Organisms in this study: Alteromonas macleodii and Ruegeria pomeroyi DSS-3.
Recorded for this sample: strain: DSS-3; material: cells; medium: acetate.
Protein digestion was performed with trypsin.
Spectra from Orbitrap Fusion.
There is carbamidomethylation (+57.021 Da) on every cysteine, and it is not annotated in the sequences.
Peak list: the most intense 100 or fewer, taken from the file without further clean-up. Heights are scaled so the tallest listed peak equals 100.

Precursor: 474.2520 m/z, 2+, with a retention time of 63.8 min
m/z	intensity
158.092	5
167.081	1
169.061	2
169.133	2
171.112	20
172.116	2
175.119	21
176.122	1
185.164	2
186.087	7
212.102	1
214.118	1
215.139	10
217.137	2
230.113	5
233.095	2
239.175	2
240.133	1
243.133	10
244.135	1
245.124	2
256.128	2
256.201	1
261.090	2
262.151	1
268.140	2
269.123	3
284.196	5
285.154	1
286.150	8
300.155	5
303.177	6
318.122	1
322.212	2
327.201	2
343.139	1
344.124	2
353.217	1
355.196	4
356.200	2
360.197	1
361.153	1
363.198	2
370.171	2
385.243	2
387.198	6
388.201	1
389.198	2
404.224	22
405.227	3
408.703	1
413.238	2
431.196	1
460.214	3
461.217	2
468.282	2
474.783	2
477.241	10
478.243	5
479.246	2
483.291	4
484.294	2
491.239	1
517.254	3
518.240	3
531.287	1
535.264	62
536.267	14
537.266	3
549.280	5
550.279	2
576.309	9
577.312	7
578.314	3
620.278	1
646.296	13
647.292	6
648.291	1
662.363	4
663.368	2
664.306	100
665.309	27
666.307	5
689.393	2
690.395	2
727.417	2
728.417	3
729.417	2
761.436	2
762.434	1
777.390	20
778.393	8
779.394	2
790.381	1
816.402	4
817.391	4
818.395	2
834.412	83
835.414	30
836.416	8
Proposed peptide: LGIEMTQR
Estimated probability: 0.99
Other possibilities: none
Modifications: none | Chemical formula: C39H70N12O13S | From protein: Dihydrolipoyl dehydrogenase (lpdA, Q5LXD1) | Residues: 281-288 | Taxon: Ruegeria pomeroyi | Measured neutral mass: 946.489 Da | Residues the ladder does not order: none
Fragment ions:
175.119 → y1
303.177 → y2
404.224 → y3
535.264 → y4
664.306 → y5
777.390 → y6
389.198 → y6²⁺
834.412 → y7
171.112 → b2
284.196 → b3
413.238 → b4
158.092 → y1-NH3
286.150 → y2-NH3
387.198 → y3-NH3
517.254 → y4-H2O
518.240 → y4-NH3
646.296 → y5-H2O
816.402 → y7-H2O
817.391 → y7-NH3
408.703 → y7-H2O²⁺
256.201 → a3
385.243 → a4
212.102 → int TQ-H2O
215.139 → int IE-CO
230.113 → int TQ
233.095 → int MT
243.133 → int IE
261.090 → int EM
300.155 → int GIE
361.153 → int MTQ
431.196 → int GIEM
172.116 → b2 13C
176.122 → y1 13C
244.135 → int IE 13C
388.201 → y3-NH3 13C
405.227 → y3 13C
536.267 → y4 13C
537.266 → y4 13C2
665.309 → y5 13C
666.307 → y5 13C2
778.393 → y6 13C
779.394 → y6 13C2
818.395 → y7-NH3 13C
835.414 → y7 13C
836.416 → y7 13C2